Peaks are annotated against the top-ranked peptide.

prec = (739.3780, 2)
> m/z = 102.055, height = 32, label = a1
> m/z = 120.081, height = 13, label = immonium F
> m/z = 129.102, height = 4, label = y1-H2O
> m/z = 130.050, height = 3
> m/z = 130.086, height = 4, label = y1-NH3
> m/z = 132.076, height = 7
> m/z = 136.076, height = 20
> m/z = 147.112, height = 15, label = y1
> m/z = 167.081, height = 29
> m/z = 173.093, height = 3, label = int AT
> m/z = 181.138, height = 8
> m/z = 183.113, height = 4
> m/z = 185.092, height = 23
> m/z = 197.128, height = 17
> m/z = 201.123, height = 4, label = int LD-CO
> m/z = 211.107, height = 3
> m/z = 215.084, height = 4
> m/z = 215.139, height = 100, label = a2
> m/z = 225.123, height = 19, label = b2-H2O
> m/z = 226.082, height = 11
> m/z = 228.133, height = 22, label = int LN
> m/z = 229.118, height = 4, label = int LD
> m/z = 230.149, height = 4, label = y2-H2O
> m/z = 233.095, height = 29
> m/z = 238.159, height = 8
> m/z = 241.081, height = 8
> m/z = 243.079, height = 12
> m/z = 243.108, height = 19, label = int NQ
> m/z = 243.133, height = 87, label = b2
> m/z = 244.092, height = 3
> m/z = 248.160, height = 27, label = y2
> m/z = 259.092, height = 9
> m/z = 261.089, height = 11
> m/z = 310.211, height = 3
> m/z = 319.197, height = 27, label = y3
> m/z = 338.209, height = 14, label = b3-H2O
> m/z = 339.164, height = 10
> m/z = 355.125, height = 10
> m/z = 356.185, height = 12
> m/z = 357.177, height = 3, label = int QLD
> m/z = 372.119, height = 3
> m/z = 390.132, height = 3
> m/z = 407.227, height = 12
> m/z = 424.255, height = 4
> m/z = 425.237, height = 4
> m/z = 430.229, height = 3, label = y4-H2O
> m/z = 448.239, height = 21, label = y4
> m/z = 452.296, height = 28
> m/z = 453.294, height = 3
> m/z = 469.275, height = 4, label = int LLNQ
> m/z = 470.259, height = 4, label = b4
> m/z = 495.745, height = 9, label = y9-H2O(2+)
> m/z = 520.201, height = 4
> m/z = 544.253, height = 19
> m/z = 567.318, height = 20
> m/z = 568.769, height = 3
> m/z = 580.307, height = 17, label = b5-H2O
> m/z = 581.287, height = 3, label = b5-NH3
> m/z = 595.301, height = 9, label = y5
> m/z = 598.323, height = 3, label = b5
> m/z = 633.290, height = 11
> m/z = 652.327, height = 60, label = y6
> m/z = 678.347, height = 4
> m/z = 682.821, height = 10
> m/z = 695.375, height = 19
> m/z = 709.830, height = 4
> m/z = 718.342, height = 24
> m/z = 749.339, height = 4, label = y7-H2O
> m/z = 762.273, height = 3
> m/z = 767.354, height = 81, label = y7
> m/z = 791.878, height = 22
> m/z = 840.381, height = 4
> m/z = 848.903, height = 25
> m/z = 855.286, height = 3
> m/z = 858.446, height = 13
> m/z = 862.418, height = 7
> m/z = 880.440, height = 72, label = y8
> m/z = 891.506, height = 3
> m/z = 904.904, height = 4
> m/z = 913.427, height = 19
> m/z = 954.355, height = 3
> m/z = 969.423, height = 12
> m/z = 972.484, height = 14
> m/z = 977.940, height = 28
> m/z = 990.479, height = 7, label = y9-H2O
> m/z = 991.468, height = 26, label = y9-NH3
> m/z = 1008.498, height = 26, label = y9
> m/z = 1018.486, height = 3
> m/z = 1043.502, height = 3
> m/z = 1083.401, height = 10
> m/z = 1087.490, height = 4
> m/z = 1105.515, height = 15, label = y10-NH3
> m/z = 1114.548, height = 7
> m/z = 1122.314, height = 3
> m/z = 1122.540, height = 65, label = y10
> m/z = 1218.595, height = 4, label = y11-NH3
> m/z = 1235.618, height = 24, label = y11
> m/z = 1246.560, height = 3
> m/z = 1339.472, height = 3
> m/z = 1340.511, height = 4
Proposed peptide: ELLNQLDGFEATK [0.99]
PTMs: none | Mass error: -3.1 ppm | Protein: 26S proteasome regulatory subunit 8 (PSMC5, P62195) | Position in protein: 275-287 | Measured neutral mass: 1476.741 Da

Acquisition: The sample was obtained from Homo sapiens. Sample conditions: strain: HCA2-hTert; material: primary fibroblasts; genotype: wild type; treatment: heavy SILAC labeling (13C6 Arg, 13C6 Lys); time: 4 days of labeling; medium: SILAC MEM with 15% dialyzed FBS; setting: confluent quiescent culture; fraction: 3. Fragmentation was carried out by HCD.